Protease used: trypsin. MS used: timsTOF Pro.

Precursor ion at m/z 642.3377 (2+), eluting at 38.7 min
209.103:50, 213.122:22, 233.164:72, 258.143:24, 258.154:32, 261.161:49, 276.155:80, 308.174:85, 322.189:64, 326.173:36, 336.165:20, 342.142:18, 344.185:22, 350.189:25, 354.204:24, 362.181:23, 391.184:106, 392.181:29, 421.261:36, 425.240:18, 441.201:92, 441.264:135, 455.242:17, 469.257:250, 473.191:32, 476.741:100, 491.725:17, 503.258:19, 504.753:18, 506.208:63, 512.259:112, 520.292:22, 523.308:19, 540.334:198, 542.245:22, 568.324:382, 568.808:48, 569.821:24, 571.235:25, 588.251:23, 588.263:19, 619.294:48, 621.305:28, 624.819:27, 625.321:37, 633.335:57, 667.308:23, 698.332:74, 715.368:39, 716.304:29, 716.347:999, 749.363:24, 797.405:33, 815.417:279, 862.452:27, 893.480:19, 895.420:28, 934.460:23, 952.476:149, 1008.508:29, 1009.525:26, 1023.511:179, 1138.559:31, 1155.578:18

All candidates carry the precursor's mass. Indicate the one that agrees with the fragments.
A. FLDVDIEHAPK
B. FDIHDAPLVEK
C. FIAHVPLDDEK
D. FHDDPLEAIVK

C, which is FIAHVPLDDEK. Matched fragment ions of the b and y series: 4 for A, 4 for B, 17 for C and 1 for D.

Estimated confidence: 0.99
Peak identities: {"AH internal": 209.103, "a2+": 233.164, "y2-H2O+": 258.143, "b2+": 261.161, "y2+": 276.155, "AHV internal": 308.174, "IAH internal": 322.189, "PLD internal": 326.173, "y3+": 391.184, "VPLD internal": 425.240, "PLDD internal": 441.201, "a4+": 441.264, "b4+": 469.257, "LDDE internal": 473.191, "y8++": 476.741, "y9-H2O++": 503.258, "b9++": 504.753, "y4+": 506.208, "y9++": 512.259, "b5+": 568.324, "y10++": 568.808, "y5+": 619.294, "precursor-H2O++": 633.335, "y6-H2O+": 698.332, "y6+": 716.347, "y7-H2O+": 797.405, "y7+": 815.417, "b8+": 893.480, "y8-H2O+": 934.460, "y8+": 952.476, "b9+": 1008.508, "y9+": 1023.511}